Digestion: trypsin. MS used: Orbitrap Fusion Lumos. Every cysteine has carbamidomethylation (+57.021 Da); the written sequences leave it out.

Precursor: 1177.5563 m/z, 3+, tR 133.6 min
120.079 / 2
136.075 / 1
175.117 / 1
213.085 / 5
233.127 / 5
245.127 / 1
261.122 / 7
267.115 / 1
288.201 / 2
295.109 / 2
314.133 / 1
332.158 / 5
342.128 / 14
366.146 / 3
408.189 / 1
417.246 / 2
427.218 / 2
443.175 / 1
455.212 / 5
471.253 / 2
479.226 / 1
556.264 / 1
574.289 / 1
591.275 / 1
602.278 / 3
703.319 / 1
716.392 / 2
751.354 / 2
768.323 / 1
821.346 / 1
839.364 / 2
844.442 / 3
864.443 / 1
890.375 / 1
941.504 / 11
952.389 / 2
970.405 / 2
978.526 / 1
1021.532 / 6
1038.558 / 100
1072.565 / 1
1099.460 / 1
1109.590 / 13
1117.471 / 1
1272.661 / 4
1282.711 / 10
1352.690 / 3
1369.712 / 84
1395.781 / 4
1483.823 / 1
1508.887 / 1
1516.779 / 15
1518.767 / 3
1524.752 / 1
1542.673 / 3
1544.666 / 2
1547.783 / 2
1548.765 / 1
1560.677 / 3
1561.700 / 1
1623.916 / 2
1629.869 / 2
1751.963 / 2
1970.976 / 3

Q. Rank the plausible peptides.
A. {"M[Oxidation]FASSLDAMFNDLTPDEIFPYAPPQGIEELR": 0.99}

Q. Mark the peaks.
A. 1038.558 -> y(9)+, 1369.712 -> y(12)+, 1516.779 -> y(13)+, 342.128 -> int. PDE, 1109.590 -> y(10)+, 941.504 -> y(8)+, 261.122 -> int. PY, 1021.532 -> y(9)-NH3+, 455.212 -> int. PDEI, 332.158 -> int. PYA, 233.127 -> int. PY-CO, 213.085 -> int. PD, 1272.661 -> y(11)+, 1970.976 -> y(17)+, 366.146 -> b(3)+, 844.442 -> y(7)+, 602.278 -> int. PDEIF, 1560.677 -> b(14)+, 1542.673 -> b(14)-H2O+, 1352.690 -> y(12)-NH3+, 288.201 -> y(2)+, 716.392 -> y(6)+, 295.109 -> b(2)+, 1629.869 -> y(14)+, 120.079 -> imm F, 471.253 -> y(8)++, 427.218 -> int. DLTP, 839.364 -> b(8)+, 417.246 -> y(3)+, 970.405 -> b(9)+, 952.389 -> b(9)-H2O+, 768.323 -> b(7)+, 314.133 -> int. TPD, 175.117 -> y(1)+, 443.175 -> int. TPDE, 267.115 -> a(2)+, 479.226 -> int. FPYA, 1117.471 -> b(10)+, 408.189 -> int. FPY, 821.346 -> b(8)-H2O+, 245.127 -> int. FP, 136.075 -> imm Y, 1099.460 -> b(10)-H2O+

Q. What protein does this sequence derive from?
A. Aspartate aminotransferase (QU38_06840, A0AA40JN66), residues 62 to 92; it is shared, with other genes numbering 13.

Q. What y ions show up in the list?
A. y1, y2, y3, y6, y7, y8, y9, y10, y11, y12, y13, y14 and y17.

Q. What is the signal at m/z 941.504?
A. Ion: y(8)+. m/z: 941.504. Corresponds to the last 8 residues (PQGIEELR), charge 1+.